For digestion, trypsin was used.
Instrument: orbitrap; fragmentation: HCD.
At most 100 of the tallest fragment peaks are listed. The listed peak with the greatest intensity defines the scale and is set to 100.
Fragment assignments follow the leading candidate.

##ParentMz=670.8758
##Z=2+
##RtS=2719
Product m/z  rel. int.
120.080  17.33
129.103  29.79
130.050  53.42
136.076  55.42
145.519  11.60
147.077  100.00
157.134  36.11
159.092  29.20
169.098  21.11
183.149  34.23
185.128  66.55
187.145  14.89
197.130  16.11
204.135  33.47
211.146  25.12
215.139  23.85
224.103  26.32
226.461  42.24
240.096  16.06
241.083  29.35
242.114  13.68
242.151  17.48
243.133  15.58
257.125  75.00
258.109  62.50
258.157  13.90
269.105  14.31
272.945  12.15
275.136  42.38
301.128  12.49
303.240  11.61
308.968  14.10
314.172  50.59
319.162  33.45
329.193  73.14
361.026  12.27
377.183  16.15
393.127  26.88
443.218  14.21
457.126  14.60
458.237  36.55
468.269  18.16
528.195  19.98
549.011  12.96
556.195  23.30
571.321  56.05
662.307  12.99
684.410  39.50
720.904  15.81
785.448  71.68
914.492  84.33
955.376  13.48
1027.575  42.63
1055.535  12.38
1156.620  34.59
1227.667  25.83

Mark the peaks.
[(914.49, "y8"), (329.19, "y3"), (785.45, "y7"), (185.13, "b2"), (571.32, "y5"), (314.17, "b3"), (1027.58, "y9"), (684.41, "y6"), (458.24, "y4"), (157.13, "a2"), (1156.62, "y10"), (1227.67, "y11")]

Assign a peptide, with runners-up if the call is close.
IAELETLLEPGR
Match confidence: confident
Other possibilities: none

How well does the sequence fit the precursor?
With a calculated m/z of 670.8746, the error comes to +1.7 ppm.

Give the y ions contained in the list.
y3, y4, y5, y6, y7, y8, y9, y10 and y11.

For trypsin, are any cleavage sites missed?
Missed sites: 0.